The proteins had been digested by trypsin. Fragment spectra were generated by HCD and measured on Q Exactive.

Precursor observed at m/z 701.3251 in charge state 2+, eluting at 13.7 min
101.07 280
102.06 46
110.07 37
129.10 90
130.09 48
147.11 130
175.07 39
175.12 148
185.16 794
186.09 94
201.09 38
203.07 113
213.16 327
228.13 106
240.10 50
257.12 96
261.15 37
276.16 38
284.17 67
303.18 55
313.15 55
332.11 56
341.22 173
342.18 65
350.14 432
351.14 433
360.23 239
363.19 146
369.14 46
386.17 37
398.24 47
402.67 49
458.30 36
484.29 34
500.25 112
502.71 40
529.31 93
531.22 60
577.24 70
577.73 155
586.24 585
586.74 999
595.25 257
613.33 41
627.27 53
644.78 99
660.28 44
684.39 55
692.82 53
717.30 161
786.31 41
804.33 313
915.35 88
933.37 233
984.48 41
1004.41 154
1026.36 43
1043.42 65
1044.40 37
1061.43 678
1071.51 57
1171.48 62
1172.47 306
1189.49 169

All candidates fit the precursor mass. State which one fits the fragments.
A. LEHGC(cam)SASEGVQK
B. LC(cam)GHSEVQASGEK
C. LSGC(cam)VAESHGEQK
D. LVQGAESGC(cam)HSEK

Option: D; peptide: LVQGAESGC(cam)HSEK. Matched b and y fragment ions: 2 for A, 4 for B, 3 for C and 19 for D.

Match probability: 0.99
Assignments:
| m/z | ion |
|---|---|
| 147.11 | y1 |
| 276.16 | y2 |
| 363.19 | y3 |
| 500.25 | y4 |
| 660.28 | y5 |
| 717.30 | y6 |
| 804.33 | y7 |
| 402.67 | y7(2+) |
| 933.37 | y8 |
| 1004.41 | y9 |
| 502.71 | y9(2+) |
| 1061.43 | y10 |
| 531.22 | y10(2+) |
| 1189.49 | y11 |
| 595.25 | y11(2+) |
| 644.78 | y12(2+) |
| 213.16 | b2 |
| 341.22 | b3 |
| 398.24 | b4 |
| 129.10 | y1-H2O |
| 130.09 | y1-NH3 |
| 1043.42 | y10-H2O |
| 1044.40 | y10-NH3 |
| 1171.48 | y11-H2O |
| 1172.47 | y11-NH3 |
| 586.24 | y11-H2O(2+) |
| 586.74 | y11-NH3(2+) |
| 185.16 | a2 |
| 692.82 | precursor-NH3(2+) |
| 186.09 | int(QG) |
| 201.09 | int(AE) |
| 228.13 | int(VQ) |
| 257.12 | int(QGA) |
| 386.17 | int(QGAE) |
| 101.07 | immonium Q |
| 102.06 | immonium E |
| 110.07 | immonium H |
Probably co-isolated: SDESDQQESLHK, charge 2, m/z 701.81; its peaks: b2 203.07, y2 284.17, b3 332.11, y4 484.29, y5 613.33, y8 984.48, y9 1071.51